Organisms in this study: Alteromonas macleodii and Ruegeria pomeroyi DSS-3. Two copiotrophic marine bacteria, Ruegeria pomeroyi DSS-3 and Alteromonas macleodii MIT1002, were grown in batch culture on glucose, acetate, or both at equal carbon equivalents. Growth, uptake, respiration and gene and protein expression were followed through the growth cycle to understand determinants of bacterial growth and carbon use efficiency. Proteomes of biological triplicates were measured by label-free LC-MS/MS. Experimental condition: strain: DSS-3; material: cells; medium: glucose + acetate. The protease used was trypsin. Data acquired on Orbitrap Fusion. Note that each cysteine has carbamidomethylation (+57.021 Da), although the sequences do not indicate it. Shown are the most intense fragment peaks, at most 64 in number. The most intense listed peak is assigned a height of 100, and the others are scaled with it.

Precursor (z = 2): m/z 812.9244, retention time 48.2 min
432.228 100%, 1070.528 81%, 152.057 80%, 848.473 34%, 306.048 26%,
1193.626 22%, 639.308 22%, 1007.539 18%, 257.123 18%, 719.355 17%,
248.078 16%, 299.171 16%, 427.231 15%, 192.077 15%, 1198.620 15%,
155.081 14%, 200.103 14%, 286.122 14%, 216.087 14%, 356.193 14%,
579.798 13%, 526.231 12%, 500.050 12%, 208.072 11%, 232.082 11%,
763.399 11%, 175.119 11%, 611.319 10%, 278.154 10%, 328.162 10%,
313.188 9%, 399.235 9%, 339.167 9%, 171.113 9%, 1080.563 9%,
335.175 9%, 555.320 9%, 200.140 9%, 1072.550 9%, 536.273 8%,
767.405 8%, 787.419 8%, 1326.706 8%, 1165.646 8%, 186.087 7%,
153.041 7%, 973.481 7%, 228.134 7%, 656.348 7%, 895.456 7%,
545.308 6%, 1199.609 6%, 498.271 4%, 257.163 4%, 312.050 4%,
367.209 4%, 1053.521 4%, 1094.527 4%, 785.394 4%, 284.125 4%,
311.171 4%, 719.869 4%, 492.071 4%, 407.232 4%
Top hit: VAQGAKPGEGGQLPGMK, high
Modifications: none
Chemical formula: C69H117N21O22S
Calculated mass: 1623.8403 Da
Mass error: -3.7 ppm
Share of listed intensity explained: 55%
From protein: Glutamate synthase [NADPH] large chain (gltB, Q5LLZ6)
Location: 961-977
Taxon: Ruegeria pomeroyi
Measured neutral mass: 1623.834 Da
Residues the ladder does not order: G8-E9, G11-Q12, M16-K17
Marked peaks:
432.228 100% y4+, 1070.528 81% y11+, 152.057 80% ?, 848.473 34% ?, 306.048 26% ?,
1193.626 22% b13+, 639.308 22% ?, 1007.539 18% ?, 257.123 18% internal AQG, 719.355 17% y15-NH3++,
248.078 16% ?, 299.171 16% b3+, 427.231 15% b5+, 192.077 15% ?, 1198.620 15% y12+,
155.081 14% internal PG, 200.103 14% internal AQ, 286.122 14% internal PGM, 216.087 14% ?, 356.193 14% b4+,
579.798 13% ?, 526.231 12% ?, 500.050 12% ?, 208.072 11% ?, 232.082 11% ?,
763.399 11% y16++, 175.119 11% ?, 611.319 10% ?, 278.154 10% y2+, 328.162 10% internal AQGA,
313.188 9% ?, 399.235 9% a5+, 339.167 9% b4-NH3+, 171.113 9% b2+, 1080.563 9% b12+,
335.175 9% y3+, 555.320 9% b6+, 200.140 9% internal AK, 1072.550 9% ?, 536.273 8% ?,
767.405 8% ?, 787.419 8% y8+, 1326.706 8% y14+, 1165.646 8% ?, 186.087 7% internal QG,
153.041 7% ?, 973.481 7% y10+, 228.134 7% ?, 656.348 7% y6-NH3+, 895.456 7% b10+,
545.308 6% y5+, 1199.609 6% ?, 498.271 4% ?, 257.163 4% internal GAK, 312.050 4% ?,
367.209 4% ?, 1053.521 4% y11-NH3+, 1094.527 4% ?, 785.394 4% ?, 284.125 4% internal PGE,
311.171 4% ?, 719.869 4% ?, 492.071 4% ?, 407.232 4% ?